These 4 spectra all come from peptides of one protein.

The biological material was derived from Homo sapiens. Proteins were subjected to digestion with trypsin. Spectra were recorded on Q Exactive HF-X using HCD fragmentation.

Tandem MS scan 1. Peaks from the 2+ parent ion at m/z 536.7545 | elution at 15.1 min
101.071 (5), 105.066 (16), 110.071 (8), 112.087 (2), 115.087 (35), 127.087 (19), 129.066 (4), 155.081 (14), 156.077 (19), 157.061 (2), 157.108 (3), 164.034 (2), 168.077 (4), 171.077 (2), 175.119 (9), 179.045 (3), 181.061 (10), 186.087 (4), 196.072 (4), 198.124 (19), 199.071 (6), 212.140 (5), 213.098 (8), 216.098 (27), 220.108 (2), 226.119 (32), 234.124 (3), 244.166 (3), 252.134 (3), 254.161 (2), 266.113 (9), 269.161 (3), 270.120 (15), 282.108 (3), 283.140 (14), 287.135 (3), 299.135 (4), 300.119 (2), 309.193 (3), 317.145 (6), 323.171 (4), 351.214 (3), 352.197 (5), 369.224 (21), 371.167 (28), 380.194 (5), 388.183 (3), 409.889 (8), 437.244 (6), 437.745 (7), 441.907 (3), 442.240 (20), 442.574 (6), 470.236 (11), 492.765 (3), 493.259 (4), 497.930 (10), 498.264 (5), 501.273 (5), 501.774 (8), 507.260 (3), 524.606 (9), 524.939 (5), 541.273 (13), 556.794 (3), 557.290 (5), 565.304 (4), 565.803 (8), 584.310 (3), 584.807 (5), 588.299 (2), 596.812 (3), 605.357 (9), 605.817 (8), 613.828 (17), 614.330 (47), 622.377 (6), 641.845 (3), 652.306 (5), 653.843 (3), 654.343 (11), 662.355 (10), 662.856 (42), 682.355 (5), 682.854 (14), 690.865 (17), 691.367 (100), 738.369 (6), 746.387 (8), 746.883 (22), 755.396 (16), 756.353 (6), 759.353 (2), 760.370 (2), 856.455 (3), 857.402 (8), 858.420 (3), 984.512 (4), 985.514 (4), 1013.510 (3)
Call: SQTSQAVTGGH - 0.99
Identified fragments: imm. Q (101.071), imm. H (110.071), y1 (156.077), b2-NH3 (199.071), y2 (213.098), b2 (216.098), y3 (270.120), b3-H2O (299.135), b3-NH3 (300.119), b3 (317.145), y4 (371.167), y5 (470.236), y6 (541.273), y7-NH3 (652.306)

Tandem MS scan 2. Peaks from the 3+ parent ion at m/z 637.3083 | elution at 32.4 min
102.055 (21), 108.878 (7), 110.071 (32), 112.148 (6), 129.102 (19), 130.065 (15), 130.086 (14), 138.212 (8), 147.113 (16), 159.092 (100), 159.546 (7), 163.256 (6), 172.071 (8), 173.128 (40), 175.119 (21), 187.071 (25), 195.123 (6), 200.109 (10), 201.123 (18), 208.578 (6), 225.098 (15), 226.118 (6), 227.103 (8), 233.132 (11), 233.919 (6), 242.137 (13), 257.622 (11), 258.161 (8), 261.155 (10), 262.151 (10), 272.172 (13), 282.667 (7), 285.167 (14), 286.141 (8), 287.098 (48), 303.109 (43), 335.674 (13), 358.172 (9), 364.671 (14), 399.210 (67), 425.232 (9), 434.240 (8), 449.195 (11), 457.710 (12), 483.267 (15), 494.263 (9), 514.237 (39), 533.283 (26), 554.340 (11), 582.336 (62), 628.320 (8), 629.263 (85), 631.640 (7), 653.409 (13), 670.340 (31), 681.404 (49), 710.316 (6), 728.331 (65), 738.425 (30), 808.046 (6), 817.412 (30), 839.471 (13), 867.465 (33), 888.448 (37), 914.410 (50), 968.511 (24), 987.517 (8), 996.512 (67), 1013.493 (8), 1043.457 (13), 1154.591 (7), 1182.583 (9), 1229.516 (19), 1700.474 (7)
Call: RQPTVVGEEWVDDHSR - 0.99
Identified fragments: imm. E (102.055), imm. H (110.071), imm. W (159.092), TV-CO internal (173.128), y1 (175.119), GE internal (187.071), y3^2 (200.109), TV internal (201.123), HS internal (225.098), QP internal (226.118), b4-H2O^2 (233.132), b4^2 (242.137), y4^2 (257.622), y2 (262.151), b5-H2O^2 (282.667), b2 (285.167), VGE internal (286.141), y6^2 (364.671), y3 (399.210), b8-H2O^2 (425.232), b8^2 (434.240), y7-NH3^2 (449.195), y7^2 (457.710), b4 (483.267), y4 (514.237), a5 (554.340), b5 (582.336), y5 (629.263), p-NH3^3 (631.640), a6 (653.409), b6 (681.404), y6-H2O (710.316), y6 (728.331), b7 (738.425), a8 (839.471), b8 (867.465), y7 (914.410), a9 (968.511), b9 (996.512), y8 (1043.457), a10 (1154.591), b10 (1182.583), y10 (1229.516)

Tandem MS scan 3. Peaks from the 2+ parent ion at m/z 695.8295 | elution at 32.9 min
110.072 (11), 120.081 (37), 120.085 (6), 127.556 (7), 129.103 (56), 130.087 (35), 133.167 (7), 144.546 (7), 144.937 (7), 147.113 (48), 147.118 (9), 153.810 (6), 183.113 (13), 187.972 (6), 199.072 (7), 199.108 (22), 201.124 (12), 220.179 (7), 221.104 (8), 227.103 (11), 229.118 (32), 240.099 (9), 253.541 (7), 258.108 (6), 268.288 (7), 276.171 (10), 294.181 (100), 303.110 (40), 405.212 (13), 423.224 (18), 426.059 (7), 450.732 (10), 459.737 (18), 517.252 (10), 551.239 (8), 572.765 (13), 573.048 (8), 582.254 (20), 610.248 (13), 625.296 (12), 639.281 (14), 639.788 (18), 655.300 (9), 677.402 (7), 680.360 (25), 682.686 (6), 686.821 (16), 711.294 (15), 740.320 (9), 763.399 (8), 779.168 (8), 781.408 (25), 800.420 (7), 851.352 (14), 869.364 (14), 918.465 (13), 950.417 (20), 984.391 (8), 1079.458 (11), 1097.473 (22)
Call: LDEDHTGTVEFK - 0.99
Identified fragments: imm. H (110.072), imm. F (120.081), y1-H2O (129.103), y1-NH3 (130.087), y1 (147.113), a2 (201.124), b2 (229.118), y2-H2O (276.171), y2 (294.181), y3-H2O (405.212), y3 (423.224), y8-H2O^2 (450.732), y8^2 (459.737), y9^2 (517.252), y10-H2O^2 (572.765), a5 (582.254), b5 (610.248), y11^2 (639.281), y11^2 13C (639.788), y6 (680.360), p-H2O^2 (686.821), b6 (711.294), y7-H2O (763.399), y7 (781.408), b8-H2O (851.352), b8 (869.364), y8 (918.465), b9-H2O (950.417), b10-H2O (1079.458), b10 (1097.473)

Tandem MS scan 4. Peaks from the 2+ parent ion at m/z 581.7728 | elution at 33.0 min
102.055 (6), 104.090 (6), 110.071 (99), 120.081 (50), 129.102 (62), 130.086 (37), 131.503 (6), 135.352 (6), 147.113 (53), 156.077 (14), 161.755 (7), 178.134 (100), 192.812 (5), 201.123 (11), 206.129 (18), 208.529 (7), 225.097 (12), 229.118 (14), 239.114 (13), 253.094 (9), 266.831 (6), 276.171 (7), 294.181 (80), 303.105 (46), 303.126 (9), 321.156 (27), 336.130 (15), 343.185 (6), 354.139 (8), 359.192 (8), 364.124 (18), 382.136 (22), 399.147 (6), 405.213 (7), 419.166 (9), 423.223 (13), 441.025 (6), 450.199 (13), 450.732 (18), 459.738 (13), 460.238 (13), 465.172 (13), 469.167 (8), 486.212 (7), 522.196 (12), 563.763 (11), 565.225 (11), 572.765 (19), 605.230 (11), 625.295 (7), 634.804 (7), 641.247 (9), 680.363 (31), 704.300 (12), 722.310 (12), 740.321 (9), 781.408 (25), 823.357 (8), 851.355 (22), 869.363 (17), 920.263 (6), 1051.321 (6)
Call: EDHTGTVEFK - 0.99
Identified fragments: a1 (102.055), imm. H (110.071), imm. F (120.081), y1-H2O (129.102), y1-NH3 (130.086), y1 (147.113), TV internal (201.123), DH-CO internal (225.097), VE internal (229.118), HT internal (239.114), DH internal (253.094), y2-H2O (276.171), y2 (294.181), a3 (354.139), TGTV internal (359.192), b3-H2O (364.124), b3 (382.136), y3-H2O (405.213), y3 (423.223), y8-H2O^2 (450.732), y8^2 (459.738), y8^2 13C (460.238), b4-H2O (465.172), b5-H2O (522.196), p-H2O^2 (572.765), b6 (641.247), y6 (680.363), b7-H2O (722.310), b7 (740.321), y7 (781.408), b8-H2O (851.355), b8 (869.363)

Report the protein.
Cornulin (CRNN, Q9UBG3).

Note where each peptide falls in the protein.
LDEDHTGTVEFK (61-72), EDHTGTVEFK (63-72), SQTSQAVTGGH (276-286), RQPTVVGEEWVDDHSR (433-448).

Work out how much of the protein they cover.
Sequence coverage is 8% (39 of 495 residues).